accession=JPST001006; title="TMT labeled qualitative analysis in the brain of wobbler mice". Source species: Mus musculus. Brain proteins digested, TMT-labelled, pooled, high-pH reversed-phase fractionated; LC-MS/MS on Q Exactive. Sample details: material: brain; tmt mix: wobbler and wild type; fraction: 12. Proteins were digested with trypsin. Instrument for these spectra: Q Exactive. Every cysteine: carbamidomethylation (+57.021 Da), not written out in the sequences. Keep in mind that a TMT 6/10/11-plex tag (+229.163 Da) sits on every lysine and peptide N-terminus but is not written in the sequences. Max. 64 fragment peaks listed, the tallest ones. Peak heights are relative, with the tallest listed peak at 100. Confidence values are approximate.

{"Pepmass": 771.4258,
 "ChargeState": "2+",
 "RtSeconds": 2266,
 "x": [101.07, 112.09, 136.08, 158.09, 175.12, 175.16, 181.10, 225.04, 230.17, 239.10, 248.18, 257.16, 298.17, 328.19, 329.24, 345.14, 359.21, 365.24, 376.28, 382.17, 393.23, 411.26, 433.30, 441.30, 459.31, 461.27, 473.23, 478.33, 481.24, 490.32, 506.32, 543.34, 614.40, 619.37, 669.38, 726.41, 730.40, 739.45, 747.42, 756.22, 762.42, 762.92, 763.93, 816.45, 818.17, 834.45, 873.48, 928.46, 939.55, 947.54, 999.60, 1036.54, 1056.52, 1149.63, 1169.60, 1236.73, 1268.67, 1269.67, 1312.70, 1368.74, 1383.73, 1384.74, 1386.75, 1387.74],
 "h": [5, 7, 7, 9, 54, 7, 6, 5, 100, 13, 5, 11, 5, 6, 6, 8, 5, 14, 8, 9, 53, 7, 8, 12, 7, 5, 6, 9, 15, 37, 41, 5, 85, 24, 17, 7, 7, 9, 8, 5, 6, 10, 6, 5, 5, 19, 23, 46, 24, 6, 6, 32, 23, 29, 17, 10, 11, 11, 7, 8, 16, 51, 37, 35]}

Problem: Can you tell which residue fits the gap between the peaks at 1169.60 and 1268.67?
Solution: With a residue mass of 99.07, valine (V) matches the gap of 99.07.

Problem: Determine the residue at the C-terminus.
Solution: Arginine (R)

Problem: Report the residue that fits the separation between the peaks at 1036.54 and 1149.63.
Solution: A gap of 113.09 fits leucine or isoleucine (L/I), residue mass 113.08.

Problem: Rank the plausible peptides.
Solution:
1. YLYGSDQLVVR	99%

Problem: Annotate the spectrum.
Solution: 230.17 [intact tag], 614.40 [y5], 175.12 [y1], 393.23 [b1], 928.46 [b6], 506.32 [b2], 1036.54 [y9], 1149.63 [y10], 1056.52 [b7], 873.48 [y8], 1169.60 [b8], 669.38 [b3], 365.24 [a1], 1269.67 [b9 13C], 257.16 [y2-NH3], 1268.67 [b9], 762.92 [prec-NH3^2], 158.09 [y1-NH3], 478.33 [a2], 726.41 [b4], 136.08 [immonium Y], 112.09 [immonium R-NH3], 762.42 [prec-H2O^2], 816.45 [y7], 101.07 [immonium Q]

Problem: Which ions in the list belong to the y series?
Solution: y1, y5, y7, y8, y9 and y10.